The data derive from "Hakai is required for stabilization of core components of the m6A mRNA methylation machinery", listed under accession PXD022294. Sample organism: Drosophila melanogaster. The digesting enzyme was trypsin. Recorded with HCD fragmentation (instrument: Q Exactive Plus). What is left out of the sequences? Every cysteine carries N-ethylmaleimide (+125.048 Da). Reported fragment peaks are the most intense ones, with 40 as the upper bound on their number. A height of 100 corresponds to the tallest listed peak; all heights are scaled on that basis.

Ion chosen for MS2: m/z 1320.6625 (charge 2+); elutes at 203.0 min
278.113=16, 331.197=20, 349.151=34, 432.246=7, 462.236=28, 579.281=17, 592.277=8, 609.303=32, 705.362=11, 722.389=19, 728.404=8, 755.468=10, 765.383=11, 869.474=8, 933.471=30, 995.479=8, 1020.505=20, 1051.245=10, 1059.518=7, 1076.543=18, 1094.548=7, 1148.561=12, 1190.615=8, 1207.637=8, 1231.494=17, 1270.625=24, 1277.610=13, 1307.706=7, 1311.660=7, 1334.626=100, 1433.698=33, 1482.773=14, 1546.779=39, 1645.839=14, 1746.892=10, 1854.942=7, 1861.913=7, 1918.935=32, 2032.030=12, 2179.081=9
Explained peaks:
y3 +PSK	331.197
y4 +T	432.246
y5 +M[+15.9949]	579.281
y7 +SV	765.383
y9 +PA	933.471
y10 +S	1020.505
y11 +Q	1148.561
y12 +E	1277.610
y13 +G	1334.626
y14 +V	1433.698
y15 +L	1546.779
y16 +V	1645.839
y17 +T	1746.892
y18 +D	1861.913
y19 +G	1918.935
y20 +I	2032.030
y21 +F	2179.081
b2 +NY	278.113
b3 +A	349.151
b4 +L	462.236
b5 +F	609.303
b6 +I	722.389
b9 +GDT	995.479
b10 +V	1094.548
b11 +L	1207.637
y9-CH4SO	869.474
y13-CH4SO	1270.625
y15-CH4SO	1482.773
y19-CH4SO	1854.942
b5-NH3	592.277
b6-NH3	705.362
b10-H2O	1076.543
b11-NH3	1190.615
p-H2O++	1311.660
Call: NYALFIGDTVLVGEQSPASVM[+15.9949]TPSK
Est. probability: 0.99
Modified residues: oxidation on M21
Chemical formula: C117H186N28O39S
Mass error: -1.8 ppm
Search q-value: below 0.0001
Neutral mass: 2639.310 Da
Residues the ladder does not order: N1-Y2, P17-A18, S19-V20, P23-K25